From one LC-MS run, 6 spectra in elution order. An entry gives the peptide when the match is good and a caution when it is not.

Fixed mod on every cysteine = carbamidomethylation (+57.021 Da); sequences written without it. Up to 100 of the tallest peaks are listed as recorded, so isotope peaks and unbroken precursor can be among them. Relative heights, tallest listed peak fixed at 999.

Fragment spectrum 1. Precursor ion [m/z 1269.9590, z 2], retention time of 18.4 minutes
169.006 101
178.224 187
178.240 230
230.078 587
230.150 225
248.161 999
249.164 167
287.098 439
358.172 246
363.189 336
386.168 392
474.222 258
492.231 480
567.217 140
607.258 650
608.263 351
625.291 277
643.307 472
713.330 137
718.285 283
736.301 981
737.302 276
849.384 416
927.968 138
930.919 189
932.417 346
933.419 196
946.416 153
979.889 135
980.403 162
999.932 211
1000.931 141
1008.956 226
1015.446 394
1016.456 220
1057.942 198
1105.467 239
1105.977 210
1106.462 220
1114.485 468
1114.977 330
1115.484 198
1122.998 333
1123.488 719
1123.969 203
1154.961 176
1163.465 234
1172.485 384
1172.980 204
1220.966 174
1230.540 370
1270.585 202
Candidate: NDGVKESSES(+79.97)T(+79.97)NTT(+79.97)IEDEDTK (prob. 0.35); else NDGVKESSES(+79.97)TNT(+79.97)T(+79.97)IEDEDTK (prob. 0.15); else NDGVKESSES(+79.97)T(+79.97)NT(+79.97)TIEDEDTK (prob. 0.15); else NDGVKESSEST(+79.97)NT(+79.97)T(+79.97)IEDEDTK (prob. 0.05)
Localization is not certain.
Observed mass: 2537.903 Da
Identified fragments, assuming the first: 248.161 -> y2, 736.301 -> y6, 607.258 -> y5, 230.078 -> b2, 492.231 -> y4, 643.307 -> b6, 287.098 -> b3, 849.384 -> y7, 386.168 -> b4, 608.263 -> y5 iso1, 932.417 -> y8-98, 363.189 -> y3, 718.285 -> y6-18, 625.291 -> b6-18, 737.302 -> y6 iso1, 474.222 -> y4-18, 358.172 -> a4, 230.150 -> y2-18, 933.419 -> y8-98 iso1, 1220.966 -> precursor-98^2+, 249.164 -> y2 iso1, 946.416 -> b9

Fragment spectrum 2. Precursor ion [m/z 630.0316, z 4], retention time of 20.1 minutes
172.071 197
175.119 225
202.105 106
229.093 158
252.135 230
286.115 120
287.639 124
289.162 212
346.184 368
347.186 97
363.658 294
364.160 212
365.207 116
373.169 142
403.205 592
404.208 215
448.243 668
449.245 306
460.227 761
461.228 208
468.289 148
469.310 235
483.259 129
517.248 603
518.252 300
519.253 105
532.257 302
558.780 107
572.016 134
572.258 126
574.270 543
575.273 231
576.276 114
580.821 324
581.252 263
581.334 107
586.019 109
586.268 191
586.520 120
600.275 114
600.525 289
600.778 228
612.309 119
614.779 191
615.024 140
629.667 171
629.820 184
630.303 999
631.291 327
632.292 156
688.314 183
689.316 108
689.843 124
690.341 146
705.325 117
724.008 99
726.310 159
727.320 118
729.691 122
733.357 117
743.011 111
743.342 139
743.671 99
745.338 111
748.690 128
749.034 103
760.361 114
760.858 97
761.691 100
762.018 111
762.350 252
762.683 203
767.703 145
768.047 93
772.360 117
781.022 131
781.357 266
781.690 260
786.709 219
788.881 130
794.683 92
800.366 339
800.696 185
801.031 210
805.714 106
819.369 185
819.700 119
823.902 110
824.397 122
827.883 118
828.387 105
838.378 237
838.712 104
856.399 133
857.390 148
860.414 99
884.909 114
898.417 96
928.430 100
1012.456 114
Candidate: AHS(+79.97)CRWRFPARPGTT(+79.97)GGGGGGGR as its M+2 isotope (prob. 0.40); else AHS(+79.97)CRWRFPARPGT(+79.97)TGGGGGGGR as its M+2 isotope (prob. 0.35); else AHSCRWRFPARPGT(+79.97)T(+79.97)GGGGGGGR as its M+2 isotope (prob. 0.15)
Localization is not certain.
Protein match: Histone-lysine N-methyltransferase 2A (Kmt2a, P55200) | Residues: 2-24 | Observed mass: 2516.097 Da (M+2 peak)
Identified fragments, assuming the first: 460.227 -> y6, 517.248 -> y7, 403.205 -> y5, 574.270 -> y8, 346.184 -> y4, 518.252 -> y7 iso1, 575.273 -> y8 iso1, 175.119 -> y1, 404.208 -> y5 iso1, 289.162 -> y3, 461.228 -> y6 iso1, 172.071 -> internal GGG, 229.093 -> internal GGGG, 287.639 -> y8^2+, 576.276 -> y8 iso2, 202.105 -> y5^2+, 519.253 -> y7 iso2, 347.186 -> y4 iso1

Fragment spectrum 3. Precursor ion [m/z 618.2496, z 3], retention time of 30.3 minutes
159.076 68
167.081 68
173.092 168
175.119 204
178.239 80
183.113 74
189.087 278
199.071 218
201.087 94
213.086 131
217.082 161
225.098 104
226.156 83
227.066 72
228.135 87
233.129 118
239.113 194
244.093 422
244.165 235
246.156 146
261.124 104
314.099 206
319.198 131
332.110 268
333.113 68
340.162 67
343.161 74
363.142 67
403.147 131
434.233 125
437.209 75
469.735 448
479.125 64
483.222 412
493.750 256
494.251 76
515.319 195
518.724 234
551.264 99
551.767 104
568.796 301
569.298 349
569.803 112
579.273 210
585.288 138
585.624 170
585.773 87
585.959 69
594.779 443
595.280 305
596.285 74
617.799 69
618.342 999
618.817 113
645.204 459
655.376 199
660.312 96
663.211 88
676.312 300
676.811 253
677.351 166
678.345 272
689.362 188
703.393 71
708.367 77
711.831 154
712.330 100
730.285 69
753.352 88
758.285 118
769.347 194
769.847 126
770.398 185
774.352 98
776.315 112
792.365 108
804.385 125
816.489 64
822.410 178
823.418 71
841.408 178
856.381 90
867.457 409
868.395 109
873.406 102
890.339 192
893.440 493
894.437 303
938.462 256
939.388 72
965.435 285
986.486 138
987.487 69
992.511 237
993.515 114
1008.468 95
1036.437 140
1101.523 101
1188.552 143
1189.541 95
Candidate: DTDAYSDLS(+79.97)DGEKEAR as its M+1 isotope (prob. 0.99)
Backbone bonds with an ion: 7 of 15 | Protein match: Protein FAM131B (Fam131b, Q3TY60) | Residues: 109-124 | Observed mass: 1851.727 Da (M+1 peak)
Identified fragments: 594.779 -> y11-98^2+, 595.280 -> y11-98^2+ iso1, 676.312 -> y12-98^2+, 189.087 -> a2, 332.110 -> b3, 493.750 -> y9-98^2+, 676.811 -> y12-98^2+ iso1, 199.071 -> b2-18, 314.099 -> b3-18, 175.119 -> y1, 769.347 -> y14-98^2+, 689.362 -> y6, 217.082 -> b2, 711.831 -> y13-98^2+, 246.156 -> y2, 1188.552 -> y11-98, 986.486 -> y9-98, 403.147 -> b4, 769.847 -> y14-98^2+ iso1, 804.385 -> y7, 551.767 -> y10-98^2+ iso1, 873.406 -> y8-98, 1101.523 -> y10-98, 712.330 -> y13-98^2+ iso1, 551.264 -> y10-98^2+, 494.251 -> y9-98^2+ iso1, 437.209 -> y8-98^2+, 987.487 -> y9-98 iso1, 333.113 -> b3 iso1

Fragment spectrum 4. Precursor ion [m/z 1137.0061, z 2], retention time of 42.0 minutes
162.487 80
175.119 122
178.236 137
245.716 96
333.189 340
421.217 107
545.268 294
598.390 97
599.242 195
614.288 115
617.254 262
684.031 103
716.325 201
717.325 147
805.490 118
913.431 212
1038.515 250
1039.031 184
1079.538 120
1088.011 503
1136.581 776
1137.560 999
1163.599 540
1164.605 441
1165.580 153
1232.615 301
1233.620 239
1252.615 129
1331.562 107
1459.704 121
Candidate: SDSQQAVKS(+79.97)PPLLES(+79.97)PDASR as its M+1 isotope (prob. 0.90)
Backbone bonds with an ion: 5 of 19 | Protein match: Sorting nexin-17 (Snx17, Q8BVL3) | Residues: 407-426 | Observed mass: 2271.998 Da (M+1 peak)
Identified fragments: 1163.599 -> y11-98, 1164.605 -> y11-98 iso1, 333.189 -> y3, 545.268 -> y5, 617.254 -> b6, 716.325 -> b7, 599.242 -> b6-18, 717.325 -> internal PPLLES(+79.97), 175.119 -> y1, 614.288 -> y6-98

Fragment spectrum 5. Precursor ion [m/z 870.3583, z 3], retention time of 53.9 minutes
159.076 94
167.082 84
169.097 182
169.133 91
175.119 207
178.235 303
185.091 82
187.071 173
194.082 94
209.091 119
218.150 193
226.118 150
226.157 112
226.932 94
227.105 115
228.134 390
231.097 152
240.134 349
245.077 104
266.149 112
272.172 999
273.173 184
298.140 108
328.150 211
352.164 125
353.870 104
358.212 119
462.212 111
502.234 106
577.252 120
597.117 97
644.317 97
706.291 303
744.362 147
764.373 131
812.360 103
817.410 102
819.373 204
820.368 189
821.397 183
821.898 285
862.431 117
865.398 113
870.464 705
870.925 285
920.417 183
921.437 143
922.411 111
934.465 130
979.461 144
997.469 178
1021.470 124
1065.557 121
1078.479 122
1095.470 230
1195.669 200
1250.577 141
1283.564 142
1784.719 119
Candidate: GSLPPAALES(+79.97)SDS(+79.97)TNTTIEDEDAK as its M+1 isotope (prob. 0.15); else GS(+79.97)LPPAALESSDS(+79.97)TNTTIEDEDAK as its M+1 isotope (prob. 0.10); else GSLPPAALESS(+79.97)DS(+79.97)TNTTIEDEDAK as its M+1 isotope (prob. 0.10); else GSLPPAALES(+79.97)S(+79.97)DSTNTTIEDEDAK as its M+1 isotope (prob. 0.10)
Localization is not certain.
Observed mass: 2608.053 Da (M+1 peak)
Identified fragments, assuming the first: 240.134 -> b3-18, 706.291 -> y6, 819.373 -> y7, 218.150 -> y2, 920.417 -> y8, 1021.470 -> y9, 577.252 -> y5, 462.212 -> y4, 502.234 -> y9-18^2+

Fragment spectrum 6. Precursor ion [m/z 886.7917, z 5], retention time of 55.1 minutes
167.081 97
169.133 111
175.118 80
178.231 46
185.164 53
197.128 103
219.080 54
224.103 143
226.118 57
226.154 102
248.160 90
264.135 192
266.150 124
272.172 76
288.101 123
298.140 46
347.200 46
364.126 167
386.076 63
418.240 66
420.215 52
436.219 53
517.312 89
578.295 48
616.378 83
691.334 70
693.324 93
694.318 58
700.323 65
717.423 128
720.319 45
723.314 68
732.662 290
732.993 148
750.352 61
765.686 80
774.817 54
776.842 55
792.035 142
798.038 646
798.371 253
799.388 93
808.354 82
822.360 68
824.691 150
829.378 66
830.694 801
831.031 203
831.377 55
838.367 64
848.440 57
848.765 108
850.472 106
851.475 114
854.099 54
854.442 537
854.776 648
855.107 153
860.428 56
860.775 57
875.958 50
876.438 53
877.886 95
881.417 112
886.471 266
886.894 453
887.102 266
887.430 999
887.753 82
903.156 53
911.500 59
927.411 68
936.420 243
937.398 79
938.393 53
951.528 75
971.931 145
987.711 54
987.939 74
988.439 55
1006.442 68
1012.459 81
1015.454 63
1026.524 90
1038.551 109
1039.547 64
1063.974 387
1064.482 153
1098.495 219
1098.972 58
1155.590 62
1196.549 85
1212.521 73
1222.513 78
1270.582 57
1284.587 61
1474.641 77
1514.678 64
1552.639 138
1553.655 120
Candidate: M(+15.99)AS(+79.97)PPPSGPPSAAHTPFHQSPVEEKSEPQDFQEDSWGDTK as its M+1 isotope (prob. 0.35); else M(+15.99)ASPPPSGPPSAAHTPFHQS(+79.97)PVEEKSEPQDFQEDSWGDTK as its M+1 isotope (prob. 0.35); else M(+15.99)ASPPPSGPPSAAHT(+79.97)PFHQSPVEEKSEPQDFQEDSWGDTK as its M+1 isotope (prob. 0.05)
Localization is not certain.
Observed mass: 4428.922 Da (M+1 peak)
Identified fragments, assuming the first: 1552.639 -> y13, 288.101 -> b3-98, 1553.655 -> y13 iso1, 693.324 -> y6, 248.160 -> y2, 808.354 -> y7, 937.398 -> y8, 1212.521 -> y10, 723.314 -> b8-98, 386.076 -> b3, 776.842 -> y13^2+, 219.080 -> b2, 938.393 -> y8 iso1, 420.215 -> y4

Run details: Sample organism: Mus musculus. Experimental condition: strain: C57; material: sensorimotor cortex homogenate; treatment: alpha-synuclein preformed fibrils; time: 3 months post-injection; extract: phosphopeptide enrichment (PolyMAC). Digestion of the proteins employed trypsin. Acquisition details: instrument Orbitrap Fusion Lumos, fragmentation HCD.